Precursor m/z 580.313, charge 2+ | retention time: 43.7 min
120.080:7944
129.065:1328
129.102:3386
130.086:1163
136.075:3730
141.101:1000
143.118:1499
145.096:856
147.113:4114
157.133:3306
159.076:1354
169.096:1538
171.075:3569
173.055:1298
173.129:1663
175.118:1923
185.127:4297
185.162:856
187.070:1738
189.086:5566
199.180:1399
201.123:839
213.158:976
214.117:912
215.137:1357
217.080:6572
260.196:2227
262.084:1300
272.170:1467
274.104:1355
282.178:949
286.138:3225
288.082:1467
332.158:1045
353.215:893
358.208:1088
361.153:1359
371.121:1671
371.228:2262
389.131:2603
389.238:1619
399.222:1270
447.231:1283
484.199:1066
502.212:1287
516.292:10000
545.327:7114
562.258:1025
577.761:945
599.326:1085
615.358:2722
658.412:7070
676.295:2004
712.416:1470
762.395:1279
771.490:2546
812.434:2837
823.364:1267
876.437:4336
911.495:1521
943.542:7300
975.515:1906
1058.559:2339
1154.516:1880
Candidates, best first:
- TDGDLLGVELK (confident)
Monoisotopic mass: 1158.6132 Da | Explained intensity: 44% | Cleavages seen: 9 of 10 | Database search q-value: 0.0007 | Protein's organism: Caenorhabditis elegans | Precursor neutral mass: 1158.611 Da
Labelled peaks: 129.102: y1-18 | 130.086: y1-17 | 147.113: y1 | 189.086: a2 | 217.080: b2 | 260.196: y2 | 274.104: b3 | 286.138: int GDL | 288.082: int DGD | 371.121: b4-18 | 371.228: y3-18 | 389.131: b4 | 389.238: y3 | 399.222: int GDLL | 484.199: b5-18 | 502.212: b5 | 545.327: y5 | 658.412: y6 | 771.490: y7 | 943.542: y9 | 1058.559: y10

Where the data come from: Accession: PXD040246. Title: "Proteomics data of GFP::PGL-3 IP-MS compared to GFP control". The specimen is from Caenorhabditis elegans. Experimental condition: material: embryos; treatment: heat stress (26 °C); extract: GFP-Trap immunoprecipitation. Enzyme: trypsin. Setup: Orbitrap Exploris 480, HCD.